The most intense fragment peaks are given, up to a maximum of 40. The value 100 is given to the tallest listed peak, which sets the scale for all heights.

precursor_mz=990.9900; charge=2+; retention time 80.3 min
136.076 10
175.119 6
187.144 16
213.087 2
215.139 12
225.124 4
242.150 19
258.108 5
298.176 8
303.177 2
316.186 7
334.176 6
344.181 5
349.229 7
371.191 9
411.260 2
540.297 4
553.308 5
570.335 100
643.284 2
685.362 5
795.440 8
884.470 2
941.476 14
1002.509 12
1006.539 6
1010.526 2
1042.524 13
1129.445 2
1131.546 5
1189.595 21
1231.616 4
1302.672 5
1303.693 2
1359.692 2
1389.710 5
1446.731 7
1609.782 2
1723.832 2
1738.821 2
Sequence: LQEYGSIFTGAQDPGLQR picked at isotope +1 (very likely)
Modified residues: none
Calculated monoisotopic mass: 1978.9749 Da
Share of listed intensity explained: 66%
Neutral mass: 1979.965 Da (M+1 peak)
Peak assignments:
y1 175.119
y2 303.177
y5 570.335
y6 685.362
y9 941.476
y10 1042.524
y11 1189.595
y12 1302.672
y13 1389.710
y14 1446.731
y15 1609.782
b2 242.150
b3 371.191
y5-NH3 553.308
b2-NH3 225.124
DP internal 213.087
QE internal 258.108
imm Y 136.076

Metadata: In terms of species, the sample is from Homo sapiens. Proteins were proteolysed with trypsin. How were the ions fragmented? By HCD.